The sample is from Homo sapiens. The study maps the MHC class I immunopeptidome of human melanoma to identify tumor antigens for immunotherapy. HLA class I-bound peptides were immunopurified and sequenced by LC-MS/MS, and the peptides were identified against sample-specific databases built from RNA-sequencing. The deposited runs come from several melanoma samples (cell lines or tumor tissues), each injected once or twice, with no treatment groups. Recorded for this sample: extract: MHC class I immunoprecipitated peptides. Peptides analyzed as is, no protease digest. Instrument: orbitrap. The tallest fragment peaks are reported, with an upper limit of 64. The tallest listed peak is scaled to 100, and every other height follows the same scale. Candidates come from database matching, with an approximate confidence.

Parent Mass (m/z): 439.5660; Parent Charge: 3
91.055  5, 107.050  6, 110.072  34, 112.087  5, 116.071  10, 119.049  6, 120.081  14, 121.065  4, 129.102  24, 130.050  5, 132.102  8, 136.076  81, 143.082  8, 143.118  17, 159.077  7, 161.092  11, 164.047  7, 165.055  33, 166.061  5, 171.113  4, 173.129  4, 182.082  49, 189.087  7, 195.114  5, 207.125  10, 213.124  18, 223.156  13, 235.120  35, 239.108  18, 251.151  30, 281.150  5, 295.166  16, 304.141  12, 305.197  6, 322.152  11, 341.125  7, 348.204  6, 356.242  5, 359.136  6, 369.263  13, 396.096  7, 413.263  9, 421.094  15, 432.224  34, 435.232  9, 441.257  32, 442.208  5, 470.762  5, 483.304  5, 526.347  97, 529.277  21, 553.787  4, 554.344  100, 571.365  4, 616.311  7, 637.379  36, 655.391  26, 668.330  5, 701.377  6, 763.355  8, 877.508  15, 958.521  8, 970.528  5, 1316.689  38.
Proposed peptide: AVRGGLM(ox)SPHLY
Reliability: 0.99
Theoretical neutral mass: 1315.6707 Da | Error: +4.2 ppm | Share of listed intensity explained: 59% | Bonds covered: 8 of 11 | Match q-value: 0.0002 | Protein's organism: Homo sapiens | Precursor neutral mass: 1315.676 Da
What each peak is: 182.082 -> y1+ | 295.166 -> y2+ | 432.224 -> y3+ | 529.277 -> y4+ | 616.311 -> y5+ | 763.355 -> y6+ | 171.113 -> b2+ | 441.257 -> b5+ | 554.344 -> b6+ | 701.377 -> b7+ | 637.379 -> b7-CH4SO+ | 958.521 -> b10-CH4SO+ | 143.118 -> a2+ | 413.263 -> a5+ | 526.347 -> a6+ | 1316.689 -> precursor+ | 304.141 -> int(SPH-H2O) | 322.152 -> int(SPH) | 348.204 -> int(PHL) | 110.072 -> immonium H | 112.087 -> immonium R-NH3 | 136.076 -> immonium Y